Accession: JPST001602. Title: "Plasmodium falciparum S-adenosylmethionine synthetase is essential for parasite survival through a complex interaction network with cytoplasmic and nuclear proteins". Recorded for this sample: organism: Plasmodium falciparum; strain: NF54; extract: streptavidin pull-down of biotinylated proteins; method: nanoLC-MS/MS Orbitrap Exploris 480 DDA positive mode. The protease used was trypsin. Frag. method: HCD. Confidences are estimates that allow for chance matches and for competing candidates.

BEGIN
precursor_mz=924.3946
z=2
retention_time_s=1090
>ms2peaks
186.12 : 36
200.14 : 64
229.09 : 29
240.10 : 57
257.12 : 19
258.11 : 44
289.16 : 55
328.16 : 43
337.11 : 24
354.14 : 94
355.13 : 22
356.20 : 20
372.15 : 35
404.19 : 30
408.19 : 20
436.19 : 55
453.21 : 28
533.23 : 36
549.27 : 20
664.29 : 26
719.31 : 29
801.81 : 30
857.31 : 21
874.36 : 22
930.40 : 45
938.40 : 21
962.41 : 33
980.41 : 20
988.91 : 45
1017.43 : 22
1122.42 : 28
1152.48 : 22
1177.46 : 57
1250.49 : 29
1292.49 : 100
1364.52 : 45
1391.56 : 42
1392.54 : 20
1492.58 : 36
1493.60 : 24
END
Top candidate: NIQQNQC(cam)DQWEDNR (prob. 0.99)
Modifications: carbamidomethylation on C7
Chemical formula: C73H110N26O29S
Calculated mass: 1846.7653 Da
Bonds covered: 9 of 13
Peak annotations: 200.14 (a2) | 289.16 (y2) | 356.20 (b3) | 404.19 (y3) | 533.23 (y4) | 719.31 (y5) | 801.81 (y12-H2O++) | 962.41 (y7) | 1122.42 (y8) | 1250.49 (y9) | 1364.52 (y10) | 1492.58 (y11)